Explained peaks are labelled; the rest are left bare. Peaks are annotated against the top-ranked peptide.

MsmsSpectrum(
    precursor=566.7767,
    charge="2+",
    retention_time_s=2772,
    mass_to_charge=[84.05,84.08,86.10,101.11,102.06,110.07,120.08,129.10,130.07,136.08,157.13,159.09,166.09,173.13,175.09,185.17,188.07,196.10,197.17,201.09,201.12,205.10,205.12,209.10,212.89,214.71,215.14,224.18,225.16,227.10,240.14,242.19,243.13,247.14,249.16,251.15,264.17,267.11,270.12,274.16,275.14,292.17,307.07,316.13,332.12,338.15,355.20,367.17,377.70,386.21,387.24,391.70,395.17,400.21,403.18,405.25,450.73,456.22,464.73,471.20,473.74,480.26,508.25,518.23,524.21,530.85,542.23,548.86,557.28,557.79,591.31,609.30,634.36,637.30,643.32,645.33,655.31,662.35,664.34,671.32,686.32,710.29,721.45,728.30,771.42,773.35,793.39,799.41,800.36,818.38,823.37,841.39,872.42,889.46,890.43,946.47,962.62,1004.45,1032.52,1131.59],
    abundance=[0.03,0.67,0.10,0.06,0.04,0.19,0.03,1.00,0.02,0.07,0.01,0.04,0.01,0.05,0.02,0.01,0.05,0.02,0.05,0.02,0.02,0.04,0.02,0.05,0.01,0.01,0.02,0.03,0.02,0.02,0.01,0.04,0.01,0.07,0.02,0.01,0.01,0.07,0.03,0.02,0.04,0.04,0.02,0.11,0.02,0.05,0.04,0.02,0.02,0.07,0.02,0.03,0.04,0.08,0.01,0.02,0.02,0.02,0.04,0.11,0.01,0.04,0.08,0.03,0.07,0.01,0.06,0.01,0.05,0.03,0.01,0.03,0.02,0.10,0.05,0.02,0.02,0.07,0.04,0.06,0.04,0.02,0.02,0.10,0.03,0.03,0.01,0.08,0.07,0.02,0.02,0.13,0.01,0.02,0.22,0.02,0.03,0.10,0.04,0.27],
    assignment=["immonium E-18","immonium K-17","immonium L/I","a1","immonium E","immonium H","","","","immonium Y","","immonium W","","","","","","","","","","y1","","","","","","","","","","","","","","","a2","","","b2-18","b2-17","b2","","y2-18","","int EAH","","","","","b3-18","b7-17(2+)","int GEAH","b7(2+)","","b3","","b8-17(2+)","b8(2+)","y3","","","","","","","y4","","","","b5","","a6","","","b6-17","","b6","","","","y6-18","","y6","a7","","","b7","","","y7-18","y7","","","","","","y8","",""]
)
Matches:
#1 KYLGEAHEW (very high, 99%)
Precursor error: +3.5 ppm; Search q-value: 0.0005; Protein match: NEDD4-binding protein 2 (N4BP2, Q86UW6); Position in protein: 487-495; Taxon: Homo sapiens; Residues whose order the peaks leave open: G4-E5

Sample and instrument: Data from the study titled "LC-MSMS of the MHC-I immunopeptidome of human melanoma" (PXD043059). Organism(s): Homo sapiens. Conditions of this sample: extract: MHC class I immunoprecipitated peptides. Data were acquired on peptides that had not been treated with a protease. Which instrument? orbitrap.